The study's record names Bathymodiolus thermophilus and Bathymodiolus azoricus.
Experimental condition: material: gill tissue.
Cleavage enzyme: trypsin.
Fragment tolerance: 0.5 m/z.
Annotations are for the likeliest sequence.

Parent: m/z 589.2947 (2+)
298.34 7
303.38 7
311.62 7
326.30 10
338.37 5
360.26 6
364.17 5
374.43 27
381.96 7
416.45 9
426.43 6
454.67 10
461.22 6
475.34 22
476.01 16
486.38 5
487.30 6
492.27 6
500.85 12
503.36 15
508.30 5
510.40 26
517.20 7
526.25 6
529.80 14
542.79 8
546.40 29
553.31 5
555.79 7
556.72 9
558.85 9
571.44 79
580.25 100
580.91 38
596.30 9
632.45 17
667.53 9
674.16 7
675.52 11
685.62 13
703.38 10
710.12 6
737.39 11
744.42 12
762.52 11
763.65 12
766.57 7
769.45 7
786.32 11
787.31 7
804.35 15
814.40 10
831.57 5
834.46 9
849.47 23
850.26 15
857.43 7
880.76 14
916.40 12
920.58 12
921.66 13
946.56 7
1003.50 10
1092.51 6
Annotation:
303.38: y2
374.43: y3
475.34: y4
546.40: y5
675.52: y6
338.37: y6++
762.52: y7
381.96: y7++
849.47: y8
920.58: y9
510.40: y10++
503.36: b6
632.45: b7
703.38: b8
804.35: b9
1003.50: b11
744.42: y7-H2O
831.57: y8-H2O
857.43: b10-H2O
416.45: b5 or y8-H2O++
580.25: p-H2O++
Likeliest peptide: GTVASSEATAQR
Certainty: confident
Modified residues: none
Error: +1.2 ppm
Intensity explained: 44%
Bonds covered: 10 of 11